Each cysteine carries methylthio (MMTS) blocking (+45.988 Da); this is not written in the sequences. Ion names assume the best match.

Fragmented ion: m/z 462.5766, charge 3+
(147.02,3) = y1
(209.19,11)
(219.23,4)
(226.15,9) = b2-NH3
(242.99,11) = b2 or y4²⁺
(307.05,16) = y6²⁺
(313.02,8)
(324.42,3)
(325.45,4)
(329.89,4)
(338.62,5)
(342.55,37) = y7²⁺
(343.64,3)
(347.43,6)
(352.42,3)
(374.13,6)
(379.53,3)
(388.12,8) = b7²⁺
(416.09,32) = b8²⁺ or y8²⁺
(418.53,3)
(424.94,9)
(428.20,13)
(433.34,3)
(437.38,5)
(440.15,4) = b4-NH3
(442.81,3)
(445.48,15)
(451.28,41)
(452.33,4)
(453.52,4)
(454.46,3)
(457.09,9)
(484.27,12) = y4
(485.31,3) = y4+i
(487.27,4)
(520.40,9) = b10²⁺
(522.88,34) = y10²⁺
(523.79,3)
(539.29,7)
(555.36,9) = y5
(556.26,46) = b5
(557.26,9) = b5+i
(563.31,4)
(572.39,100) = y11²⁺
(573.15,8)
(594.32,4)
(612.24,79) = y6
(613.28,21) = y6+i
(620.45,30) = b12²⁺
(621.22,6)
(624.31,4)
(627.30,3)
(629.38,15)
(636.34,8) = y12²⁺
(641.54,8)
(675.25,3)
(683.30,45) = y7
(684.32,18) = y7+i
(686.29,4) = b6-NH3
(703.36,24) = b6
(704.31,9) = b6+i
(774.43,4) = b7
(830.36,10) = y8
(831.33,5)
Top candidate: NKVDVFAGAHAEK - confident, 99%
PTMs: none | Theoretical neutral mass: 1384.7099 Da | Explained intensity: 71% | Backbone bonds with an ion: 10 of 12 | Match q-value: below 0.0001 | Protein match: Thioredoxin domain-containing protein (BEMITA_LOCUS2214, A0A9P0A3Y2) | Location: 146-158 | Species: Bemisia tabaci | Residues the ladder does not order: D4-V5, A11-E12

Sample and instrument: The biological source of the sample is Bemisia tabaci. Experimental condition: material: whole adult insects; medium: cotton seedlings. Cleavage enzyme: trypsin. Data acquired on LTQ Orbitrap Velos. Expect fragment mass errors of up to 0.5 m/z.